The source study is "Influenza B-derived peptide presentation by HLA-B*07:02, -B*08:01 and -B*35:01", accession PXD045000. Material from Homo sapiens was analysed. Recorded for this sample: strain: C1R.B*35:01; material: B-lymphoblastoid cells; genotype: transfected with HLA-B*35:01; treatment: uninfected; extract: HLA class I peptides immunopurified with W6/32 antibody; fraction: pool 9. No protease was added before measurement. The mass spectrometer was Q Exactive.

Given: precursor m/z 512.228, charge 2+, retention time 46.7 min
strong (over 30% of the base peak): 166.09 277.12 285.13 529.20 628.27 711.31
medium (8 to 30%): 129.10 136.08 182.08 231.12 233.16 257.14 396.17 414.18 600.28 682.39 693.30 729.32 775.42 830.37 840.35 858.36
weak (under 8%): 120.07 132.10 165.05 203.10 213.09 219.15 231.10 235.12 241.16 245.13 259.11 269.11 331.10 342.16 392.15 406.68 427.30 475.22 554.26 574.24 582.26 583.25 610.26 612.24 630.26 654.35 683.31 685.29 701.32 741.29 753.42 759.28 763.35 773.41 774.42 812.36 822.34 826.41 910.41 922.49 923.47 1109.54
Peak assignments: y1 +F = 166.09 | b2 +HF = 285.13 | b3 +E = 414.18 | b4 +D = 529.20 | b5 +V = 628.27 | b6 +T = 729.32 | b7 +E = 858.36 | y2-H2O = 277.12 | b3-H2O = 396.17 | b6-H2O = 711.31 | b7-H2O = 840.35 | a2 = 257.14 | a5 = 600.28 | a6 = 701.32 | a7 = 830.37 | int TE-CO = 203.10 | int TE-H2O = 213.09 | int TE = 231.10 | int FED = 392.15
Matches:
1. HFEDVTEF, 99%
Calculated monoisotopic mass: 1022.4345 Da
Cleavages seen: 6 of 7
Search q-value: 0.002
From protein: Ubiquitin conjugation factor E4 A (UBE4A, Q14139)